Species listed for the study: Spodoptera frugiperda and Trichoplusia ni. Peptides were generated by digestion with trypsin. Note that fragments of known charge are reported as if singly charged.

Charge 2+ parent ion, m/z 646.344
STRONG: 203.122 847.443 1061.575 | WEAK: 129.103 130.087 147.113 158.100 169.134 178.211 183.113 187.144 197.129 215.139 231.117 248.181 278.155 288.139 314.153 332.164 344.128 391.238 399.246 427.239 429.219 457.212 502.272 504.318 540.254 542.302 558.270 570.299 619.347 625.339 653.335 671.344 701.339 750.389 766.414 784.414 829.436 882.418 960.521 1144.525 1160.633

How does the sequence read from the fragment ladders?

The 2+ precursor at m/z 646.344 corresponds to a neutral mass of 1290.673 Da.

y ladder, starting at 19.018 for water plus a proton, read from the C-terminus:
y1 147.113: +128.095 = K
y2 278.155: +131.042 = M
y3 391.238: +113.083 = L/I
y4 504.318: +113.080 = L/I
y5 619.347: +115.029 = D
y6 750.389: +131.042 = M
y7 847.443: +97.054 = P
y8 960.521: +113.078 = L/I
y9 1061.575: +101.054 = T
y10 1160.633: +99.058 = V
Between the last y ion and the whole peptide (MH+): 131.05 = M

Starting from a proton (1.007), the b series reads from the N-terminus:
b2 231.117: +230.110 = maybe E + T, or M + V; order not shown
b3 332.164: +101.047 = T
b5 542.302: +210.138 = maybe L/I + P; order not shown

The matched sequence, MVTLPMDILMK, has a theoretical mass of 1290.675 Da. The mass differences alone cannot distinguish L from I.

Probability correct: 0.99
Ion assignments: y1-H2O at 129.10, y1-NH3 at 130.09, y1 at 147.11, int TL-CO at 187.14, int TL-H2O at 197.13, a2 at 203.12, int TL at 215.14, b2 at 231.12, y2 at 278.16, b3-H2O at 314.15, b3 at 332.16, int PMD at 344.13, y3 at 391.24, b4-H2O at 427.24, int LPMD at 457.21, y4 at 504.32, b5 at 542.30, int PMDIL at 570.30, y5 at 619.35, int PMDILM at 701.34, y6 at 750.39, y7-H2O at 829.44, y7 at 847.44, y8 at 960.52, y9 at 1061.58, y10 at 1160.63